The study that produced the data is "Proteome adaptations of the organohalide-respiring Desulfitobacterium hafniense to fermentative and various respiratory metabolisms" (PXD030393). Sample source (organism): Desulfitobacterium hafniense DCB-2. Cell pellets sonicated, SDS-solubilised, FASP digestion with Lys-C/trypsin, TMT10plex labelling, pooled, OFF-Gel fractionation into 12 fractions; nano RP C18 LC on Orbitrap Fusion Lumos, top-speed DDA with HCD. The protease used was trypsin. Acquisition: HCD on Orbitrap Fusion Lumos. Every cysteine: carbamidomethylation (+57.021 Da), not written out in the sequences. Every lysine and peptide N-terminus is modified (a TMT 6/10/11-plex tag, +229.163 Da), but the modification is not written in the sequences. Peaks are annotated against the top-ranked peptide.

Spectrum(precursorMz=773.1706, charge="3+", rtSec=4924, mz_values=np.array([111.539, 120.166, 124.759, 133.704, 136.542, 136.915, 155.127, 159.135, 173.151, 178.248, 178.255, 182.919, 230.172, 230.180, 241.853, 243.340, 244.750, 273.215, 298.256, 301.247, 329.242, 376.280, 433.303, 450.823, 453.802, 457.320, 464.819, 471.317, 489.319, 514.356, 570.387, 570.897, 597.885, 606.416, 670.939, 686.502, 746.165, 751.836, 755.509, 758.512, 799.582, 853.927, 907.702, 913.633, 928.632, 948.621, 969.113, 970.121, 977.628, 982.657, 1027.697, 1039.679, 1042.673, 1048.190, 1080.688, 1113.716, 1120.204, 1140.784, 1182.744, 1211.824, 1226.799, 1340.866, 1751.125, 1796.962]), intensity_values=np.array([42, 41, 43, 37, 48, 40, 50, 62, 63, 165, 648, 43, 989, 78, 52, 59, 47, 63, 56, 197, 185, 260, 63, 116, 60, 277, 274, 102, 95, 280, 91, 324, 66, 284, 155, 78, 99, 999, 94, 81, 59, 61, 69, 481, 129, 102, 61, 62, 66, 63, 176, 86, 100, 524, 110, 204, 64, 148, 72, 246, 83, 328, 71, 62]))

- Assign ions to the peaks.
  y1 376.280
y4 977.628
y4++ 489.319
b1 329.242
b2 686.502
b3 799.582
b4 928.632
b4++ 464.819
b5 1027.697
b5++ 514.356
b6 1140.784
b6++ 570.897
b7 1211.824
b7++ 606.416
b8 1340.866
b8++ 670.939
y4-CH4SO 913.633
y4-CH4SO++ 457.320
y5-CH4SO 1042.673
y6-CH4SO 1113.716
y7-CH4SO 1226.799
a1 301.247
prec-CH4SO+++ 751.836
whole tag 230.172

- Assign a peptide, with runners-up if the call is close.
  VKIEVLAEPM[Oxidation]KK
ID confidence: 99%

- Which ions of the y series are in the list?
  y1 and y4.